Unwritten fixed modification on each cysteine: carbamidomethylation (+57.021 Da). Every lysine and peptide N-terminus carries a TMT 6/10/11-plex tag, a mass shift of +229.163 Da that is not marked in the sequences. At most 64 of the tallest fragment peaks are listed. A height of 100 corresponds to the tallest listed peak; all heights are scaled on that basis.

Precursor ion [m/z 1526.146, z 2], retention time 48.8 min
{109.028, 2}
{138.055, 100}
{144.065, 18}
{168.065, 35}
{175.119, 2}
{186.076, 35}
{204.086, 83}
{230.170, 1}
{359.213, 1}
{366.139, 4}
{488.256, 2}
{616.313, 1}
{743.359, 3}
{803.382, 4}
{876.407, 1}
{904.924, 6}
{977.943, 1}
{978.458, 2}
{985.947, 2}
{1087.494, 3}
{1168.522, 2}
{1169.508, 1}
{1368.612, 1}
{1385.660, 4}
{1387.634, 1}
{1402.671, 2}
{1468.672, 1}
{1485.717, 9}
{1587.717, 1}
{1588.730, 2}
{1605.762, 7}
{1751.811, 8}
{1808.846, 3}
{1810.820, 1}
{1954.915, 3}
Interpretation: EEQFN[Glycan:HexNAc5Hex3Fuc1]STYR as its M+1 isotope (confidence 90%)
Matched intensity: 91% | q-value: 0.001 | Observed mass: 3050.277 Da (M+1 peak)
Assignments:
- y1, 175.119
- b1, 359.213
- b2, 488.256
- b3, 616.313
- oxonium HexNAc fragment, 138.055
- oxonium HexNAc fragment, 144.065
- oxonium HexNAc-2H2O, 168.065
- oxonium HexNAc-H2O, 186.076
- oxonium HexNAc, 204.086
- oxonium HexHexNAc, 366.139
- Y1^2+, 803.382
- Y1+Fuc^2+, 876.407
- Y2^2+, 904.924
- Y2+Fuc^2+, 977.943
- Y3^2+, 985.947
- Y0, 1402.671
- Y1, 1605.762
- Y1+Fuc, 1751.811
- Y2, 1808.846
- Y2+Fuc, 1954.915
- cleaved tag, 230.170

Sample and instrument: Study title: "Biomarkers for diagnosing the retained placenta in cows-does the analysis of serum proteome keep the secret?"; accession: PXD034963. The analysed material came from Bos taurus. Sample details: material: serum; time: 12-24 h after calving; mixed groups: retained placenta and physiologic puerperium samples plus pooled internal standard. Protein cleavage by trypsin. Instrument = Q Exactive.